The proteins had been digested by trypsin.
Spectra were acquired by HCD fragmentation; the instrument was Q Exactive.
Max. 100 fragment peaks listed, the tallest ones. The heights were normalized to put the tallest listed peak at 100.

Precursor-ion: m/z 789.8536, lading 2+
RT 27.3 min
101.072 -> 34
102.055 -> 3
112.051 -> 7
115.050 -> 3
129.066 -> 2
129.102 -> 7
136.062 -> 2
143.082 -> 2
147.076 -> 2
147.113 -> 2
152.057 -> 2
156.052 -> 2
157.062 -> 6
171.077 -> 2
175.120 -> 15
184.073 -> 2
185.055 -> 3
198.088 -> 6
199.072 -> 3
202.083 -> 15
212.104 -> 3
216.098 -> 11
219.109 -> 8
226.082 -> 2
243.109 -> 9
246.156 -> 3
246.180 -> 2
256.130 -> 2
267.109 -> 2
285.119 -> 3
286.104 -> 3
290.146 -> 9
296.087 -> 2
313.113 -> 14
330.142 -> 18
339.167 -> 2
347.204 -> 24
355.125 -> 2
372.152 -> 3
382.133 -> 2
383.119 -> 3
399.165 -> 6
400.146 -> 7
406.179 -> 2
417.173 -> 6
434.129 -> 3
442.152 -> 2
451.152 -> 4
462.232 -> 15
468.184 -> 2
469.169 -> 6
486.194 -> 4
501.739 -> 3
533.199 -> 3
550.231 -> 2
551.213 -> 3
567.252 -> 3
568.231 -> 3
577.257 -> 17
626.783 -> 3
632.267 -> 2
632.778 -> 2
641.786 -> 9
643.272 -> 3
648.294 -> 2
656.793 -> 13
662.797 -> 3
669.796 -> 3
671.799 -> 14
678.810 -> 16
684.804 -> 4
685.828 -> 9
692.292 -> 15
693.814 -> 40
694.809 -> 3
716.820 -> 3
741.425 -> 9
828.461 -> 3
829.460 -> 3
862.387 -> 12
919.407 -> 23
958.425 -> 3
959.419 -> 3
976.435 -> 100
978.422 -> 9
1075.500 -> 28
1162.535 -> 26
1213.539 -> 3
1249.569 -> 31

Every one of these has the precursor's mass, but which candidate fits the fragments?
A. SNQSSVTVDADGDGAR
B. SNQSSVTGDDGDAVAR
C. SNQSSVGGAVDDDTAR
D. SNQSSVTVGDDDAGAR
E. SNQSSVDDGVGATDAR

Final answer: C, SNQSSVGGAVDDDTAR. Ion matches (b and y): 9 for A, 9 for B, 15 for C, 9 for D and 10 for E.

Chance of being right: 99%
Interpreted peaks: y1 +R (175.120), y2 +A (246.156), y3 +T (347.204), y4 +D (462.232), y5 +D (577.257), y6 +D (692.292), y8 +AV (862.387), y9 +G (919.407), y10 +G (976.435), y11 +V (1075.500), y12 +S (1162.535), y13 +S (1249.569), b2 +SN (202.083), b3 +Q (330.142), b4 +S (417.173), y10-H2O (958.425), b2-H2O (184.073), b2-NH3 (185.055), b3-NH3 (313.113), b4-H2O (399.165), b4-NH3 (400.146), b5-H2O (486.194), b7-NH3 (643.272), int GG (115.050), int GA (129.066), int QS-H2O (198.088), int QS (216.098), int NQ (243.109), imm. Q (101.072)